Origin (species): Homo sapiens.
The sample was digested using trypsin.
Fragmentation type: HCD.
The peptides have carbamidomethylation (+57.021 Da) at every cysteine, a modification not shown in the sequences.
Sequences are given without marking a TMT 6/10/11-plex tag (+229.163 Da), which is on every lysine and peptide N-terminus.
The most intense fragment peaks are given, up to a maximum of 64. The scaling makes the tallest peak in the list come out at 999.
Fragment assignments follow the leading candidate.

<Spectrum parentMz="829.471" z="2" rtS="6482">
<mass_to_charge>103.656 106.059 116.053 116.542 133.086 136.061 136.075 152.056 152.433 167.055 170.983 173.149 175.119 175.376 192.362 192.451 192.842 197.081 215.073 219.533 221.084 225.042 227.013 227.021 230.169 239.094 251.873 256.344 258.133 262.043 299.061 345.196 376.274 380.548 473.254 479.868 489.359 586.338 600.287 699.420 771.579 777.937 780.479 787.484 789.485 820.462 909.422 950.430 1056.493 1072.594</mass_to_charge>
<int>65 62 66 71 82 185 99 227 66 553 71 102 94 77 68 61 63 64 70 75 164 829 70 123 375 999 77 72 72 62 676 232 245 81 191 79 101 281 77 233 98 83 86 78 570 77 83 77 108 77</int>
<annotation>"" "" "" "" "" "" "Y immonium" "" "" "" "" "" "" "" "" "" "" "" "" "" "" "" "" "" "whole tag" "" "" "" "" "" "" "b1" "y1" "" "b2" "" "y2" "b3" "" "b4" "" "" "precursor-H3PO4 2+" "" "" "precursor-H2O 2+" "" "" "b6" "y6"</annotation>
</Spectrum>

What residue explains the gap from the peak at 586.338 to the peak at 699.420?
The gap comes to 113.082. The residue that fits is leucine or isoleucine (L/I), residue mass 113.084.

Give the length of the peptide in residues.
9 amino acid residues.

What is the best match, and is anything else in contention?
1. DQLIY[+79.9663]NLLK | 0.99

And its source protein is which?
L-lactate dehydrogenase A chain (LDHA, P00338), residues 6 to 14.